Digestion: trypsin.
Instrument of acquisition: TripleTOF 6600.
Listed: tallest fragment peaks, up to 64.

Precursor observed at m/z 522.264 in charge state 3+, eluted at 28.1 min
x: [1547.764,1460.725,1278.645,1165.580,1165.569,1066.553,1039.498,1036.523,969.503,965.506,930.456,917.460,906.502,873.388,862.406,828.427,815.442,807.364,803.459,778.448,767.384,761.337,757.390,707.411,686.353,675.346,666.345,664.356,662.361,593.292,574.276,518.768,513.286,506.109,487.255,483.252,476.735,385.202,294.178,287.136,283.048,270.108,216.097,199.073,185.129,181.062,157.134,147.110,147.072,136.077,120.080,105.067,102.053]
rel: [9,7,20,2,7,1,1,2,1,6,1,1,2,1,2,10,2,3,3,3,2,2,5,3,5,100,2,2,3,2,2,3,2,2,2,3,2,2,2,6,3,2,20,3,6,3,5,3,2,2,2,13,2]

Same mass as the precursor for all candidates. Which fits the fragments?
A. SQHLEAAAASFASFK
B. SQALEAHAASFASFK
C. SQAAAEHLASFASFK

SQALEAHAASFASFK, choice B.

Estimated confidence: 0.99
Ions assigned:
675.346,y(13)^2
216.097,b(2)
1278.645,y(12)
828.427,y(8)
1460.725,y(14)-NH3
1165.569,y(11)
287.136,b(3)
185.129,internal-AL
686.353,y(6)
157.134,internal-AL-CO
757.390,y(7)
199.073,b(2)-NH3
483.252,y(9)^2
518.768,y(10)^2
120.080,immonium F
270.108,b(3)-NH3
294.178,y(2)
574.276,y(11)-H2O^2
666.345,y(13)-H2O^2
862.406,b(9)-NH3
1036.523,y(10)